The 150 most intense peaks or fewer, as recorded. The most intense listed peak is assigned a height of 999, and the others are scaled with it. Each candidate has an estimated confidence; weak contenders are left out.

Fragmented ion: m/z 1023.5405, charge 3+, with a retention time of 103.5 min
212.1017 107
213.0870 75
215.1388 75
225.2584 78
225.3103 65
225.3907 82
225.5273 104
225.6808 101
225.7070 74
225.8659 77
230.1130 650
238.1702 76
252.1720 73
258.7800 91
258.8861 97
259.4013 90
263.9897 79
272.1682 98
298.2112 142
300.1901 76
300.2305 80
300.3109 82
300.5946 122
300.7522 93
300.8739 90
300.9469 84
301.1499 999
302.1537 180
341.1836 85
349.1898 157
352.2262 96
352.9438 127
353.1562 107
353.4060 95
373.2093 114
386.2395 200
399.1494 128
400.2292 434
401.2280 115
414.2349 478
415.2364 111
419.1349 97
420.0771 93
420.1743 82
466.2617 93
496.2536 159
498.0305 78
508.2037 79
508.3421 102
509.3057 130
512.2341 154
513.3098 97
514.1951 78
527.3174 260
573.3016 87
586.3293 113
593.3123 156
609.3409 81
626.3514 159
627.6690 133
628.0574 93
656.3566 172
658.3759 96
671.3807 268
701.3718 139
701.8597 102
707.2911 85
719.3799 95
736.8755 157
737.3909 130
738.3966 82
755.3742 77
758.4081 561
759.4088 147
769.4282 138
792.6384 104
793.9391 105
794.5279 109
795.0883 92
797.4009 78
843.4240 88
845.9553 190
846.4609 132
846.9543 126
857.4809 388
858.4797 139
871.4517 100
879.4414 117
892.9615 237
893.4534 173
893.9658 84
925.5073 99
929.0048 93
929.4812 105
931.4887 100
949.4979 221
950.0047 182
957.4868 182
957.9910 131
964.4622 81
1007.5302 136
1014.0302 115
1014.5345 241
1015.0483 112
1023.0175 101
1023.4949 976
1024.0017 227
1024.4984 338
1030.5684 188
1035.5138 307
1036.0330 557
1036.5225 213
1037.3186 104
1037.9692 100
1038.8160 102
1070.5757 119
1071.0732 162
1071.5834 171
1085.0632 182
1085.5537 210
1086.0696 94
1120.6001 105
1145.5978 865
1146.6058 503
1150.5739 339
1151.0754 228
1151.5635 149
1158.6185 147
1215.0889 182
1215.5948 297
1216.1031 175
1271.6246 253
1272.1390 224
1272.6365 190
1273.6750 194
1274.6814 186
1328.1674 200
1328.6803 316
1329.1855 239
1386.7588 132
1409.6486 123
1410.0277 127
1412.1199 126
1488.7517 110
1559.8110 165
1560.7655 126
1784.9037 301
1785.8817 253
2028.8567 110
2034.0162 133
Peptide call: TQAILLEMVGDLPDADIKPPENVLFVCK
ID confidence: firm, 99%
Chemical formula: C138H226N32O42S2; Calculated monoisotopic mass: 3067.5974 Da; Precursor error: +0.7 ppm; Matched intensity: 38%; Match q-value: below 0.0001; Precursor neutral mass: 3067.600 Da
Peak labels: 349.1898 [y_3], 496.2536 [y_4], 609.3409 [y_5], 1145.5978 [y_10], 573.3016 [y_10^2+], 1273.6750 [y_11], 1386.7588 [y_12], 1784.9037 [y_16], 892.9615 [y_16^2+], 949.4979 [y_17^2+], 1035.5138 [y_19^2+], 1085.0632 [y_20^2+], 1150.5739 [y_21^2+], 1215.0889 [y_22^2+], 1271.6246 [y_23^2+], 1328.1674 [y_24^2+], 230.1130 [b_2], 301.1499 [b_3], 414.2349 [b_4], 527.3174 [b_5], 769.4282 [b_7], 212.1017 [b_2-H2O], 213.0870 [b_2-NH3], 509.3057 [b_5-H2O], 386.2395 [a_4], 298.2112 [int. AIL], 399.1494 [int. PDAD], 512.2341 [int. PDADI], 302.1537 [b_3 13C], 415.2364 [b_4 13C], 950.0047 [y_17^2+ 13C], 1146.6058 [y_10 13C], 1151.0754 [y_21^2+ 13C], 1215.5948 [y_22^2+ 13C], 1216.1031 [y_22^2+ 13C2], 1274.6814 [y_11 13C], 1328.6803 [y_24^2+ 13C], 1329.1855 [y_24^2+ 13C2]
Likely interfering peptide: RHEGLPGLAVQWGAIGDVGILVETMSTNDTIVSGTLPQR, 4+, precursor 1022.78. Ions: 400.2292 [y_3], 513.3098 [y_4], 593.3123 [b_5], 671.3807 [y_6], 758.4081 [y_7], 857.4809 [y_8], 1030.5684 [b_10], 1488.7517 [y_14]

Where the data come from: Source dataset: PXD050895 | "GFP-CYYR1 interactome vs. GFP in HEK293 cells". Biological source: Homo sapiens. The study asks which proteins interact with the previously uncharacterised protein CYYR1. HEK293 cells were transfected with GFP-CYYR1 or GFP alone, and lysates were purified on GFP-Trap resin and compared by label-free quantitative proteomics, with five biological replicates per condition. The sample: strain: HEK293; material: cell lysate; extract: GFP-Trap affinity pull-down. Digestion was done with trypsin. Instrument: Q Exactive HF-X (fragmentation by HCD).